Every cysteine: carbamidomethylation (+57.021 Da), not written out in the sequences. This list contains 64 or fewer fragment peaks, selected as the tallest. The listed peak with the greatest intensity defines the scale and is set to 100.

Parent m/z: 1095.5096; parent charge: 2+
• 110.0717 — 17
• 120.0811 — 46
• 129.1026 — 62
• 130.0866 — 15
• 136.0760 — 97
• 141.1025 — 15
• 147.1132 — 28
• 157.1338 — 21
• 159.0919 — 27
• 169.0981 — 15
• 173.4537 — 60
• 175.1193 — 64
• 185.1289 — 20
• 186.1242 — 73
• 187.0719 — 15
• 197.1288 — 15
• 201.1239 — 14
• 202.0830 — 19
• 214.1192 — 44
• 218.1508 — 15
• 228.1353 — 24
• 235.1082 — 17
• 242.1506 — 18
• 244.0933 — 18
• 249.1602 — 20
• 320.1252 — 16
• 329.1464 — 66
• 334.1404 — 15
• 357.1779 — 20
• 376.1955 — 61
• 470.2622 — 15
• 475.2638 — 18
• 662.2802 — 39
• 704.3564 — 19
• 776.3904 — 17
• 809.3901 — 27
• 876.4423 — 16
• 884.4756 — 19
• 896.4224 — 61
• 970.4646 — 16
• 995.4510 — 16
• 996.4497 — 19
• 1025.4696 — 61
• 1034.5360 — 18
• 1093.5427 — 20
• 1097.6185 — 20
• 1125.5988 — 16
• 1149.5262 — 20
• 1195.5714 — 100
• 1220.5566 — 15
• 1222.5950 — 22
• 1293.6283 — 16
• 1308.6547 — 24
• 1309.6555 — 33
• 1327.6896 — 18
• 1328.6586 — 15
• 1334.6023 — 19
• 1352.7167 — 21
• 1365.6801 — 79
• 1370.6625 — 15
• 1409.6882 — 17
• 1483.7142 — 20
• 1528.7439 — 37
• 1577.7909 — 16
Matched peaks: 175.12 [y1+], 376.20 [y3+], 475.26 [y4+], 809.39 [y7+], 896.42 [y8+], 1025.47 [y9+], 1195.57 [y11+], 1308.65 [y12+], 1365.68 [y13+], 1528.74 [y14+], 214.12 [b2+], 329.15 [b3+], 662.28 [b6+], 995.45 [b9+], 186.12 [a2+], 187.07 [internal GE], 202.08 [internal SN], 320.13 [internal DFG], 334.14 [internal FGE], 120.08 [immonium F], 136.08 [immonium Y], 996.45 [b9+ isotope], 1309.66 [y12+ isotope]
Proposed sequence: NVDFGEYGLVAESGNYVSNR
Probability: 99%
PTMs: none; Formula: C95H140N26O34; Calculated monoisotopic mass: 2189.0025 Da; Error: +1.0 ppm; Cleavages seen: 12 of 19; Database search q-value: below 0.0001; Measured neutral mass: 2189.005 Da; Residues whose order the peaks leave open: N1-V2, F4-E6, V10-A11, G14-Y16, S18-N19

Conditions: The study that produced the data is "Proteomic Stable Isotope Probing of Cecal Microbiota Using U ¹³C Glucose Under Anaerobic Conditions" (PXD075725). The sample: organism: mouse cecal microbiota; treatment: 100% U-13C glucose labelling; medium: deoxygenated M9 medium with 0.3 g/L sodium thioglycolate; setting: anaerobic incubation. Digest: trypsin. The mass spectrometer used was Orbitrap Fusion Lumos, with HCD as the fragmentation method.